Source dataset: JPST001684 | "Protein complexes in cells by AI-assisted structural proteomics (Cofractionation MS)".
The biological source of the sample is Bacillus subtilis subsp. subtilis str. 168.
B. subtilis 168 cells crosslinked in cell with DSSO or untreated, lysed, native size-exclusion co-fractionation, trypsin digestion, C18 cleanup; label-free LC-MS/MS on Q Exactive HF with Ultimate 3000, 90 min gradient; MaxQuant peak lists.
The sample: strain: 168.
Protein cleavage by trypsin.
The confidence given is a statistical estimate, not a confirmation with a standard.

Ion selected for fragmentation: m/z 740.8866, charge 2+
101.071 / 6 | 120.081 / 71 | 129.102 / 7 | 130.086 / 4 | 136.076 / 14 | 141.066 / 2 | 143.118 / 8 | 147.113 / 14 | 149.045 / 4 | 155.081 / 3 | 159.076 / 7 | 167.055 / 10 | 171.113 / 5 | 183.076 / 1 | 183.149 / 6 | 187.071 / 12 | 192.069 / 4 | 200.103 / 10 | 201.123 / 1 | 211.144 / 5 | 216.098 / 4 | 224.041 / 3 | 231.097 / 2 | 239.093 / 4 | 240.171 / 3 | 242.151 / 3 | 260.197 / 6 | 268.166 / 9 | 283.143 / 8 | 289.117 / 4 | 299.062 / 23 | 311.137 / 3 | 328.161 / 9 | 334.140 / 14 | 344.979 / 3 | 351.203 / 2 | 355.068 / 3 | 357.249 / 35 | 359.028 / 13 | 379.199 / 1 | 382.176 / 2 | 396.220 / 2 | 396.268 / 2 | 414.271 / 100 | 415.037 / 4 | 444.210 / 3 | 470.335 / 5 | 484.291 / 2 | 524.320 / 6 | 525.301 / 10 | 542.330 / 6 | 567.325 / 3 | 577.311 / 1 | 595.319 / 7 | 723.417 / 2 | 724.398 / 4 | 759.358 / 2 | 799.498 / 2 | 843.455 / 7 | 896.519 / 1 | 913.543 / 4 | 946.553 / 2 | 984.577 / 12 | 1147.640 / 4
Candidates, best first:
  DAFYANTEVIPLK, probability 99%
Modified residues: none; Mass error: -1.6 ppm; Intensity explained: 40%; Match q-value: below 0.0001; Residues whose order the peaks leave open: D1-A2, T7-V9
Fragment ions: 120.081 [immonium F], 129.102 [y_1-H2O], 130.086 [y_1-NH3], 136.076 [immonium Y], 147.113 [y_1], 159.076 [a_2], 187.071 [b_2], 260.197 [y_2], 334.140 [b_3], 357.249 [y_3], 382.176 [int AFY], 444.210 [int NTEV], 470.335 [y_4], 799.498 [y_7], 896.519 [y_8-NH3], 913.543 [y_8], 984.577 [y_9], 1147.640 [y_10]